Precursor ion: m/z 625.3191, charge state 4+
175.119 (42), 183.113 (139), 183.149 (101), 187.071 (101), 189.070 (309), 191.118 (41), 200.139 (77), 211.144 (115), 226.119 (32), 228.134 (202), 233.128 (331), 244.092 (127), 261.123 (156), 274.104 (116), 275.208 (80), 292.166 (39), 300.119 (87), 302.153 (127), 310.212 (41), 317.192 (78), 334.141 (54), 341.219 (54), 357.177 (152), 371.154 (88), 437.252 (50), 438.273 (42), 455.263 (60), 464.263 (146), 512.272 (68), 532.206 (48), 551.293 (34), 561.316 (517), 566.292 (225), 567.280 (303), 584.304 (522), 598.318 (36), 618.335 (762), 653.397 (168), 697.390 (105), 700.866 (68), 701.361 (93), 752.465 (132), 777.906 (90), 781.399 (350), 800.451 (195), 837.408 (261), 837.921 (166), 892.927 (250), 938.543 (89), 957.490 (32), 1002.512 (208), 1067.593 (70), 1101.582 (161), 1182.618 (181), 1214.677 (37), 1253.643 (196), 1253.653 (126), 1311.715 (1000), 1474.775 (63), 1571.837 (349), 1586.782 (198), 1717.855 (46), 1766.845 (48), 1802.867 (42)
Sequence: QVLNEIQSGEFADEWVSKYKK
Certainty: 0.99
Molecular formula: C113H172N28O36
Bond coverage: 16 of 20
Source protein: Ketol-acid reductoisomerase (NADP(+)) (ilvC, A0A060HPS6)
Taxon: Nitrososphaera viennensis
Precursor neutral mass: 2497.247 Da
Assignments:
584.304  b5+
567.280  b5-NH3+
837.408  y14++
892.927  y15-NH3++
566.292  b5-H2O+
228.134  b2+
1586.782  y13+
1182.618  y9+
653.397  y5+
357.177  int(LNE)
752.465  y6+
1253.653  y10+
274.104  int(SGE)
697.390  b6+
938.543  y7+
275.208  y2+
200.139  a2+
1067.593  y8+
700.866  y11++
455.263  b4+
334.141  int(GEF)
341.219  b3+
437.252  b4-H2O+
438.273  y3+

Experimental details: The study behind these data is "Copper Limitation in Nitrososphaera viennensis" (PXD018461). Organism: Nitrososphaera viennensis EN76. Sample details: strain: EN76; material: cells; treatment: copper limitation (TETA chelator); time: 13 days; extract: TRIzol protein extract. The proteins underwent trypsin digestion. Measured on Q Exactive Plus. Fragment m/z values are singly charged equivalents where a charge could be assigned, and as recorded otherwise.